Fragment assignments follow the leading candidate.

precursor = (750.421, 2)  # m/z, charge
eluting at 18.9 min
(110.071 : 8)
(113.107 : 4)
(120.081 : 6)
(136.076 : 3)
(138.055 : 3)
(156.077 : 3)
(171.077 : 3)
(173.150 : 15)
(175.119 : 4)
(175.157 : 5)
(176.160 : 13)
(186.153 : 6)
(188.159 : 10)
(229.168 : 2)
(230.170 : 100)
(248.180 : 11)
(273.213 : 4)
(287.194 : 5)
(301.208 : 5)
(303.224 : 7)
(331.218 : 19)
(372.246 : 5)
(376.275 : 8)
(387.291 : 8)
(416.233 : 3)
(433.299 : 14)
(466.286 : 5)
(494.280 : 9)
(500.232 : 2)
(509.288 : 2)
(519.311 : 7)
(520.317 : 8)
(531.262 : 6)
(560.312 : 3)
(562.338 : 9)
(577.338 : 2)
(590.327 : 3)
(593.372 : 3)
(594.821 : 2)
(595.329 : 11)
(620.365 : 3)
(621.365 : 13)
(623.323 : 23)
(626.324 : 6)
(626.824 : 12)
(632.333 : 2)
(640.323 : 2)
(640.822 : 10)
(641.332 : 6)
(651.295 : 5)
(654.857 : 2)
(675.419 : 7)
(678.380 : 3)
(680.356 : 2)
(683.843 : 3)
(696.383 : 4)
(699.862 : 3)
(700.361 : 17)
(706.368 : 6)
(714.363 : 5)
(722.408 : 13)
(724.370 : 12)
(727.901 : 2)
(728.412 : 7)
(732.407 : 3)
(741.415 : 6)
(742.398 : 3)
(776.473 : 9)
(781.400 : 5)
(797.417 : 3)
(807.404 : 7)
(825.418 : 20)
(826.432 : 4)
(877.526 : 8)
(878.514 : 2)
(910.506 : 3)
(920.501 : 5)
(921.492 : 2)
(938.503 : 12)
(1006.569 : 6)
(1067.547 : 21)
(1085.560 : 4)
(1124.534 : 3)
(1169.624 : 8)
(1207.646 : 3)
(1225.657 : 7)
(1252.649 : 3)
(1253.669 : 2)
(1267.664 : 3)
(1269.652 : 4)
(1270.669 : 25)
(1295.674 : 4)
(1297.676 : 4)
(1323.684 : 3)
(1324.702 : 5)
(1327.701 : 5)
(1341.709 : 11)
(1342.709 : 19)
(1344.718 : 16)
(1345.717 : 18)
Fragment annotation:
136.076  immonium Y
230.170  tag ion
303.224  a1
331.218  b1
376.275  y1
466.286  a2
494.280  b2
562.338  y2
595.329  a3
623.323  b3
675.419  y3
724.370  b4
741.415  prec-H2O++
776.473  y4
807.404  b5-H2O
825.418  b5
877.526  y5
910.506  a6
938.503  b6
1006.569  y6
1169.624  y7
Best match: (tmt)-TYETTLE(cam)K(tmt) (confidence 0.90)
Calculated mass: 1498.8285 Da; Backbone bonds with an ion: 7 of 7; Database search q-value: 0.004; Residues whose order the peaks leave open: none

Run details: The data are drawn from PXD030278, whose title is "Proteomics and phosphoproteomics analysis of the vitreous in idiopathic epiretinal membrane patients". Source organism: Homo sapiens. The study characterizes the vitreous proteome and phosphoproteome of patients with idiopathic epiretinal membrane, compared with patients with idiopathic macular hole as controls, to find fibrosis-related biomarkers and therapeutic targets. Samples were TMT-labelled and pooled, with parallel reaction monitoring used for verification. Recorded for this sample: material: vitreous humor. Proteolysis: trypsin. These are HCD spectra acquired on Orbitrap Exploris 480.